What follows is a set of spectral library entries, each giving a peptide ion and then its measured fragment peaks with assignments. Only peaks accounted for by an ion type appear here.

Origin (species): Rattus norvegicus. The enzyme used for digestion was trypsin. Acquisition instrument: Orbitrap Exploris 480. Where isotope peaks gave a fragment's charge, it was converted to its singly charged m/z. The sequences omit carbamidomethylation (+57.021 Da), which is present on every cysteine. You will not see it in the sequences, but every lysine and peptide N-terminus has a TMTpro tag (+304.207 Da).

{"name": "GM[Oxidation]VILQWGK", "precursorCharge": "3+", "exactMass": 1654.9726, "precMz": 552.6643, "moz": [159.092, 305.214, 362.235, 451.320, 508.341, 509.271, 580.347, 608.339, 657.424, 694.421, 721.423, 834.505], "height": [5117, 2046, 977, 4289, 9517, 5165, 1371, 10000, 1856, 3882, 3869, 1252], "ann": ["imm W", "cleaved tag", "b1+", "y1+", "y2+", "b2+", "a3+", "b3+", "b4-CH4SO+", "y3+", "b4+", "b5+"]}
Confidence: 0.99

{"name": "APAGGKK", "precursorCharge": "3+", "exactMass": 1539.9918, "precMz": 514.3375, "moz": [305.213, 348.255, 376.250, 451.319, 470.824, 499.334, 544.340, 601.361, 997.662, 1165.750], "height": [1997, 2315, 6936, 1084, 234, 687, 432, 289, 252, 10000], "ann": ["cleaved tag", "a1+", "b1+", "y1+", "y3++", "y4++", "b3+", "b4+", "y4+", "y6+"]}
Confidence: 0.90

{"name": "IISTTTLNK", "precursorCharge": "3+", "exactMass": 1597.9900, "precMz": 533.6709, "moz": [171.076, 175.107, 185.092, 187.144, 189.087, 203.102, 215.138, 305.214, 390.302, 418.297, 451.319, 503.386, 531.381, 547.353, 548.335, 565.362, 590.417, 600.402, 618.413, 678.446, 691.465, 701.450, 719.461, 779.492, 802.497, 820.508, 903.545, 921.553], "height": [278, 464, 2035, 2147, 367, 230, 423, 3332, 1535, 10000, 4222, 301, 7295, 181, 1947, 8637, 373, 3247, 4863, 1665, 466, 2476, 1586, 610, 2183, 520, 1734, 600], "ann": ["int(ST-H2O)", "int(TT-CO)", "int(TT-H2O)", "int(TL-CO)", "int(ST)", "int(TT)", "int(TL)", "cleaved tag", "a1+", "b1+", "y1+", "a2+", "b2+", "y2-H2O+", "y2-NH3+", "y2+", "a3+", "b3-H2O+", "b3+", "y3+", "a4+", "b4-H2O+", "b4+", "y4+", "b5-H2O+", "b5+", "b6-H2O+", "b6+"]}
Confidence: 0.99

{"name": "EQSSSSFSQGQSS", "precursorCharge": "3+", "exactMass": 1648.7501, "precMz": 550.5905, "moz": [120.081, 175.071, 193.082, 273.119, 305.214, 434.257, 562.315, 631.336, 649.347, 718.368, 736.379, 805.398, 892.434, 910.439], "height": [8943, 2772, 8276, 1655, 4935, 10000, 7805, 2948, 4379, 2693, 3860, 1046, 3427, 1273], "ann": ["imm F", "y2-H2O+", "y2+", "int(SQG)", "cleaved tag", "b1+", "b2+", "b3-H2O+", "b3+", "b4-H2O+", "b4+", "b5-H2O+", "b6-H2O+", "b6+"]}
Confidence: 0.99

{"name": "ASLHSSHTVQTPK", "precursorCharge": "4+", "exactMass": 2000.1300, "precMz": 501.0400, "moz": [110.071, 274.689, 305.212, 342.186, 348.255, 357.216, 444.248, 451.318, 463.281, 503.771, 512.776, 548.370, 576.363, 887.484, 1107.581, 1125.594, 1183.673], "height": [5970, 3185, 2224, 1478, 1328, 884, 985, 5716, 999, 1664, 1044, 10000, 2040, 960, 7175, 1692, 3959], "ann": ["imm H", "y2++", "cleaved tag", "b7+++", "a1+", "b4++", "b6++", "y1+", "b2+", "b7-H2O++", "b7++", "y2+", "b3+", "b6+", "b8-H2O+", "b8+", "y8-H2O+"]}
Confidence: 0.99